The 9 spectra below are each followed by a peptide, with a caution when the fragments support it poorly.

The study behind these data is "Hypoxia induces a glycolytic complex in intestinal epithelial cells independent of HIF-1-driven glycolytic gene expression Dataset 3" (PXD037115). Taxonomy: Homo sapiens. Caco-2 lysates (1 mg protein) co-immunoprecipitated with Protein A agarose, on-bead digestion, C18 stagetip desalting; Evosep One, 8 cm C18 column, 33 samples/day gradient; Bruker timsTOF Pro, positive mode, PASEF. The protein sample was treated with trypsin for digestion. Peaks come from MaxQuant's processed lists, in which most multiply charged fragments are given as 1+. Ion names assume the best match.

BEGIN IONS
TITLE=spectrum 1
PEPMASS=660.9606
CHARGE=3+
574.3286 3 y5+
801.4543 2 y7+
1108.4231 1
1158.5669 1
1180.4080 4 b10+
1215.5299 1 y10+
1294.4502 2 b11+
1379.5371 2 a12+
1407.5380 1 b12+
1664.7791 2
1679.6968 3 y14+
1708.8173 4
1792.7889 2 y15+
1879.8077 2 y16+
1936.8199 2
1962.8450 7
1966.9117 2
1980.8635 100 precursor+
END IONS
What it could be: {"TSIDAYDNFDNISLAQR plus a potassium ion in place of a proton (+37.956 Da), site not determined": 0.40, "none of these": 0.60}

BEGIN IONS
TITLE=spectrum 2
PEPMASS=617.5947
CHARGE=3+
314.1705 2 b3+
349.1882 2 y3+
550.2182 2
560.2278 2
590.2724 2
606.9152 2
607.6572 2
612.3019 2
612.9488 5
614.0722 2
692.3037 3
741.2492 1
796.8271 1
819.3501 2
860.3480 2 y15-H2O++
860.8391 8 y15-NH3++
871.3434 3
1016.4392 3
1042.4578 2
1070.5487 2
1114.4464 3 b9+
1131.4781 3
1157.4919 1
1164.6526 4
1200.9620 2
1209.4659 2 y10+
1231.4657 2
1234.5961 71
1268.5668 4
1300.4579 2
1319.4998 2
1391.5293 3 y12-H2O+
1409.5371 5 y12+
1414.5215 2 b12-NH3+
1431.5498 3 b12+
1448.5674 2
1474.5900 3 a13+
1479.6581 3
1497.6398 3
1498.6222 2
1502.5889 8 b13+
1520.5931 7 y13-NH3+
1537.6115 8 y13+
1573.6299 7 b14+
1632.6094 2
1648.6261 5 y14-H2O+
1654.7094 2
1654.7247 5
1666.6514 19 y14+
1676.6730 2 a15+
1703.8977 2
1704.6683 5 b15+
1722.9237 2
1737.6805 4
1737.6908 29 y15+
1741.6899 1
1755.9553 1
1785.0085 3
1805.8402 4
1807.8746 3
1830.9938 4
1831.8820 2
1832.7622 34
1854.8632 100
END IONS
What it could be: {"LAEQAERYDDMAAAMK with a calcium ion in place of two protons (+37.947 Da); the site is not settled": 0.90}

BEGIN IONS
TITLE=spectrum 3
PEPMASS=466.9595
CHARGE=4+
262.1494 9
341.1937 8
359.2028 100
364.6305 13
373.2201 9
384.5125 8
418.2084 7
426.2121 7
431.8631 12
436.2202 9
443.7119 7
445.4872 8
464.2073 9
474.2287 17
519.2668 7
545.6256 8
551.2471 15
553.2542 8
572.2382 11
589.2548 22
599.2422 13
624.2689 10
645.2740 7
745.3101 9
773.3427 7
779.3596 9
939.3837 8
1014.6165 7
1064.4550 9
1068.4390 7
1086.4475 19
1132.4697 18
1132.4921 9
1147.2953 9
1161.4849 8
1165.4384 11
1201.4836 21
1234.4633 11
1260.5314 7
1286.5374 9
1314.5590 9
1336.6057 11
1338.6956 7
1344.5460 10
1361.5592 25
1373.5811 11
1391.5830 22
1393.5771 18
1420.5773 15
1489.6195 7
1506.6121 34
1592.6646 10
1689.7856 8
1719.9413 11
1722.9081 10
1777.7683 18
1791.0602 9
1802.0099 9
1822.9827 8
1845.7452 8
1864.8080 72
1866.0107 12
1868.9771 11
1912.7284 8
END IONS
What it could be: unassigned

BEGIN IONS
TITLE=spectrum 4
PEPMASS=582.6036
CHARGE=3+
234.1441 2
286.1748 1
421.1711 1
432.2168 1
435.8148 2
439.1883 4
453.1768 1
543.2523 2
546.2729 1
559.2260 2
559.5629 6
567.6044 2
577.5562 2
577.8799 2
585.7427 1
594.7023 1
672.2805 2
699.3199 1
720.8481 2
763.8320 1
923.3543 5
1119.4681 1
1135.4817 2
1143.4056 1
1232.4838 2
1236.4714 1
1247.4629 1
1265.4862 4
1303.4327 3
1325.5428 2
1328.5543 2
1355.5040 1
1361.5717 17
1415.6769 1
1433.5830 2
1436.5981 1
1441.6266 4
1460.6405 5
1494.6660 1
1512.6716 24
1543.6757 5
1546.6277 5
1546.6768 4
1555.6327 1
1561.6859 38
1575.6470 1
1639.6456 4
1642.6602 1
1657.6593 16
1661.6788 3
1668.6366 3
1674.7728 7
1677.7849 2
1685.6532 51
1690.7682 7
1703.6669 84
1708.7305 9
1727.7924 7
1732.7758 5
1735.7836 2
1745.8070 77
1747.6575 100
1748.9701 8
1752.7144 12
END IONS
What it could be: no peptide assigned

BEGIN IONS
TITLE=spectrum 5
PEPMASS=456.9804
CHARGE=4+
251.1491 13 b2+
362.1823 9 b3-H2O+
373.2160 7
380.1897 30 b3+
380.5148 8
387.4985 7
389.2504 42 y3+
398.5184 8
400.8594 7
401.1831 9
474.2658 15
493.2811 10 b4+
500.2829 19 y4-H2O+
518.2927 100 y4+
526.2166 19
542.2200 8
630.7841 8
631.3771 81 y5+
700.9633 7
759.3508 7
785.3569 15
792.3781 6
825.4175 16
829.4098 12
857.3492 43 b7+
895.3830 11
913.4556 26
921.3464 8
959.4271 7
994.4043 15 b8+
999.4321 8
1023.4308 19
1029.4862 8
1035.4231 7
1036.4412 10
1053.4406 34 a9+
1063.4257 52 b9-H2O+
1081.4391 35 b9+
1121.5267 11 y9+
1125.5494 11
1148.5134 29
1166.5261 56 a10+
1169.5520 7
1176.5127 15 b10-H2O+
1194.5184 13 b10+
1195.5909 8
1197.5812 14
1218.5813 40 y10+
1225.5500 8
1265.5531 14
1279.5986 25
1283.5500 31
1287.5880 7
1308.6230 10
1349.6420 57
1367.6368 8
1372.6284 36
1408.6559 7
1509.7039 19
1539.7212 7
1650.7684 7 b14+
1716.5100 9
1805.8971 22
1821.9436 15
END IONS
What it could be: {"HLEINPDHSIIETLR plus a potassium ion in place of a proton (+37.956 Da), site not determined": 0.90}

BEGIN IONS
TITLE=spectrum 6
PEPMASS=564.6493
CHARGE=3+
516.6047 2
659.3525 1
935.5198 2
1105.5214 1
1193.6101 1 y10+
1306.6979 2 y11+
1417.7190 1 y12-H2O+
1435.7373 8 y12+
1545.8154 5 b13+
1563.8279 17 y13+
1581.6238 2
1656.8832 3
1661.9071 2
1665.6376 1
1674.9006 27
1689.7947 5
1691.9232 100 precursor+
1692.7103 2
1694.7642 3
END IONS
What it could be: {"KKELEEIVQPIISK plus a potassium ion in place of a proton (+37.956 Da), site not determined": 0.40, "none of these": 0.60}

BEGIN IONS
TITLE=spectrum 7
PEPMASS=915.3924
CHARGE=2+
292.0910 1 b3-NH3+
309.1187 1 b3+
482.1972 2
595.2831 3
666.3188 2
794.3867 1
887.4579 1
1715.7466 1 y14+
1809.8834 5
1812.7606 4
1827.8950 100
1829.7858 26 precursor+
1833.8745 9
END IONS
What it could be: {"NPD[Dehydrated]DITQEEYGEFYK": 0.20, "NPDDIT[Dehydrated]QEEYGEFYK": 0.05, "none of these": 0.75}
The peaks do not settle the modification site.

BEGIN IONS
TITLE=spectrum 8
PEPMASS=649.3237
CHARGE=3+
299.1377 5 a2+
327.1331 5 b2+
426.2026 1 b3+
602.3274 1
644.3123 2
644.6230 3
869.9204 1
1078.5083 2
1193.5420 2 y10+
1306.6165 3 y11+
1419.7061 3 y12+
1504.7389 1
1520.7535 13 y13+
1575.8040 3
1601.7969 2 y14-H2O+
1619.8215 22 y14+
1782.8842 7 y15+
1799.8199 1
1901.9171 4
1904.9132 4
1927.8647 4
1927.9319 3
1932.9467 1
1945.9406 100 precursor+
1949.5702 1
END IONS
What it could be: {"YYVTIIDAPGHRDFIK + a calcium ion in place of two protons (+37.947 Da) (site open)": 0.40, "none of these": 0.60}

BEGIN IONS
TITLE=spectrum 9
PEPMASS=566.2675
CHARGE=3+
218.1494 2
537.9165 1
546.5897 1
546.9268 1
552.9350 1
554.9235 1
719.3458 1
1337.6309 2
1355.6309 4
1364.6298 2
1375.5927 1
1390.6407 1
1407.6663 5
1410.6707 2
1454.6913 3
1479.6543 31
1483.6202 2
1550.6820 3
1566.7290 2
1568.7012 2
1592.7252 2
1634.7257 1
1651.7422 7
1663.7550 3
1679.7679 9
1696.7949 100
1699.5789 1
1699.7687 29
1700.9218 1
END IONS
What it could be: no reliable match